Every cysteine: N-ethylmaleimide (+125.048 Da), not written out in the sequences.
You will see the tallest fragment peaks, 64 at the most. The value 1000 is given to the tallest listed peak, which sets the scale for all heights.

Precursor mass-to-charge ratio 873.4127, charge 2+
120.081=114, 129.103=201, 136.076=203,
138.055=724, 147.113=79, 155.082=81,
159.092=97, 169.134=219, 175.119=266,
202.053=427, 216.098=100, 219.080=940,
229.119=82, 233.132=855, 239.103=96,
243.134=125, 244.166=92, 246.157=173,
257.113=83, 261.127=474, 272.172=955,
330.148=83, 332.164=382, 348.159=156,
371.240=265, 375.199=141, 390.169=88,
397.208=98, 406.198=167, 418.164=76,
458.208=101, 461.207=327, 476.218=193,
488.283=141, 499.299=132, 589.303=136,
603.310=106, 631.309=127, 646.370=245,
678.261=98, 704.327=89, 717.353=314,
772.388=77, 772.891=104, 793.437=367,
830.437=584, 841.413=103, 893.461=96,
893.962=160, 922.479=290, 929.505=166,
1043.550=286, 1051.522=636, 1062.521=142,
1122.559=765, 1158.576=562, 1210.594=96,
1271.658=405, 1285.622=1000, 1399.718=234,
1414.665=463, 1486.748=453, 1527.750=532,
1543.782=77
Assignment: AM[Oxidation]LEYAEEFFQVPR (prob. 0.99)
Error: -1.3 ppm; Backbone bonds with an ion: 12 of 13; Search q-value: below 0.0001; Residues the ladder does not order: A1-M2
Labelled peaks: 1285.622 [y_10]; 272.172 [y_2]; 219.080 [b_2]; 1122.559 [y_9]; 1051.522 [y_8]; 1527.750 [y_12]; 1414.665 [y_11]; 332.164 [b_3]; 793.437 [y_6]; 461.207 [b_4]; 922.479 [y_7]; 175.119 [y_1]; 371.240 [y_3]; 646.370 [y_5]; 136.076 [Imm-Y]; 406.198 [int(LEY)]; 499.299 [y_4]; 631.309 [b_6-CH4SO]; 243.134 [int(LE)]; 120.081 [Imm-F]; 841.413 [precursor-CH4SO²⁺]; 397.208 [b_4-CH4SO]; 390.169 [int(M[Oxidation]LE)]; 155.082 [b_2-CH4SO]
Likely co-fragmented peptide: M[Oxidation]ISQLDNVLNDLEAR, 2+, precursor 873.94. Ions: 246.157 [y_2]; 261.127 [b_2]; 348.159 [b_3]; 375.199 [y_3]; 476.218 [b_4]; 488.283 [y_4]; 589.303 [b_5]; 603.310 [y_5]; 704.327 [b_6]; 717.353 [y_6]; 830.437 [y_7]; 929.505 [y_8]; 1043.550 [y_9]; 1158.576 [y_10]; 1271.658 [y_11]; 1399.718 [y_12]; 1486.748 [y_13]

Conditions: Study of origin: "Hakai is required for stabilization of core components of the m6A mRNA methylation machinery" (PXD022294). Biological source: Drosophila melanogaster. Sample details: strain: S2R+; material: cells; genotype: control knockdown (lacZ dsRNA). Cleavage enzyme: trypsin. The instrument was Q Exactive Plus, and the fragmentation method was HCD.